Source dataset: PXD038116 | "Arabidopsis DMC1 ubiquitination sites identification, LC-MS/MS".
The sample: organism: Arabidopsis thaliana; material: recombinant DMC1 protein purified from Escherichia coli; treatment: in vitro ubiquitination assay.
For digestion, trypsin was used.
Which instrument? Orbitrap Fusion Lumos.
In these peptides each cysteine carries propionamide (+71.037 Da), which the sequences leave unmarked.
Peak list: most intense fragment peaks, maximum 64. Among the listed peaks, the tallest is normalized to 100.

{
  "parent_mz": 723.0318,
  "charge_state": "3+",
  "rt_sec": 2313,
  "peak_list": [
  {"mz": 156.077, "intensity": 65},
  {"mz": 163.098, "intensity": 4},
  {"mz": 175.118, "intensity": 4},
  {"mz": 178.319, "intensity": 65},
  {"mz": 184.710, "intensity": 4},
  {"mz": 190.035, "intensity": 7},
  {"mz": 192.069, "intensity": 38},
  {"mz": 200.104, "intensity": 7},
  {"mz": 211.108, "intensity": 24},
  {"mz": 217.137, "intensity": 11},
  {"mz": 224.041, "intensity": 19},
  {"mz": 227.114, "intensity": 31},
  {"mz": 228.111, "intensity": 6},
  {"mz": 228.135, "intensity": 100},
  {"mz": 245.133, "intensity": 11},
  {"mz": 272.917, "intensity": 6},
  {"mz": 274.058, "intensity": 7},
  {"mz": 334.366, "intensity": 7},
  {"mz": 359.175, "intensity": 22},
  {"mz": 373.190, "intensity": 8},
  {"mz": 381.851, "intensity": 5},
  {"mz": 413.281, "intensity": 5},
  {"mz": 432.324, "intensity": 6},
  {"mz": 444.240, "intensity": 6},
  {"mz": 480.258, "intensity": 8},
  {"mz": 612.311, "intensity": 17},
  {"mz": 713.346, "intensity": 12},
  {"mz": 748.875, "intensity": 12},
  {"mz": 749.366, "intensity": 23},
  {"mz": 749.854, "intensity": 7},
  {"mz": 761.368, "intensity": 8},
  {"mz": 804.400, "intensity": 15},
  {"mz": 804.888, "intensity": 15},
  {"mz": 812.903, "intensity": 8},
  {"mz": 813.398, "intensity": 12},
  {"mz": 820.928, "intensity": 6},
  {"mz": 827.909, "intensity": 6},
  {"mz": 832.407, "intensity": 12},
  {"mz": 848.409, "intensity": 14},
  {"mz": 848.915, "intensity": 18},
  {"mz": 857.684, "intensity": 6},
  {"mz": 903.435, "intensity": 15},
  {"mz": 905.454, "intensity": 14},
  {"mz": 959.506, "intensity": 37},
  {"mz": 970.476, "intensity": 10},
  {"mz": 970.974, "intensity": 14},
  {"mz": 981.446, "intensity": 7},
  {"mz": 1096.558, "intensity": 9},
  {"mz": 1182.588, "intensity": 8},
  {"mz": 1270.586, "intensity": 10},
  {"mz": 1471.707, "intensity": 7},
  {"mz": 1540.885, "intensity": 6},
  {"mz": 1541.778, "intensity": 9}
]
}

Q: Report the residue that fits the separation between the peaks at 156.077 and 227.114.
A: The gap equals 71.037 and corresponds to alanine (A), which has a residue mass of 71.037.

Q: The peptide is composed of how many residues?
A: Number of residues: 21.

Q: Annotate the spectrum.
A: {"156.077": "y_1", "200.104": "int AQ", "211.108": "b_2-NH3", "217.137": "int ML-CO", "227.114": "y_2", "228.135": "b_2", "245.133": "int ML", "359.175": "b_3", "373.190": "int QML", "480.258": "y_10++", "612.311": "y_7", "713.346": "y_14++", "749.366": "y_8", "812.903": "y_16++", "813.398": "y_16++ iso1", "848.409": "y_17++", "848.915": "y_17++ iso1", "959.506": "y_10", "970.476": "y_19++", "970.974": "y_19++ iso1", "1096.558": "y_11"}

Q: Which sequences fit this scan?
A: VQMLAQAAEEHPLHGGTGIAH
Confidence: firm